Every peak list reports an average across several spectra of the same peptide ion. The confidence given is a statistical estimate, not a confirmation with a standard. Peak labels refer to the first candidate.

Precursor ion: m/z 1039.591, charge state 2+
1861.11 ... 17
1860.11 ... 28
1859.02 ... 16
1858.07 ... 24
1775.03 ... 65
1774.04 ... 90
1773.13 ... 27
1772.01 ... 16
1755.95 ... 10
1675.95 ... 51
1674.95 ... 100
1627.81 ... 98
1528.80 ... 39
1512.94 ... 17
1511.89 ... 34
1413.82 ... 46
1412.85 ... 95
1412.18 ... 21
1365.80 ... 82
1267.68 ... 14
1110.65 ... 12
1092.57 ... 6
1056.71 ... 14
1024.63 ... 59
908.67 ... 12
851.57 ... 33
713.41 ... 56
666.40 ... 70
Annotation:
b3	666.40
y3	713.41
b5	851.57
b6	908.67
b8-H2O	1092.57
b8	1110.65
b11	1365.80
y11	1412.85
y11+i	1413.82
y12	1511.89
y12+i	1512.94
b12	1528.80
b13	1627.81
y13	1674.95
y13+i	1675.95
Potential peptides:
1. [+304.2054]-VYVGQGDSGVVYVK[+304.2054], probability 99%
Modified residues: an iTRAQ 8-plex tag on the N-terminus and an iTRAQ 8-plex tag on K14 | Monoisotopic mass: 2077.1669 Da | Share of listed intensity explained: 65% | Cleavages seen: 9 of 13 | Protein match: Jacalin-related lectin 35 (JAL35, O04309) | Taxon: Arabidopsis thaliana

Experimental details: Organism of origin: Arabidopsis thaliana. Tandem mass spectra were obtained by CID. Fragments were measured at unit resolution, so match them within 0.5 m/z.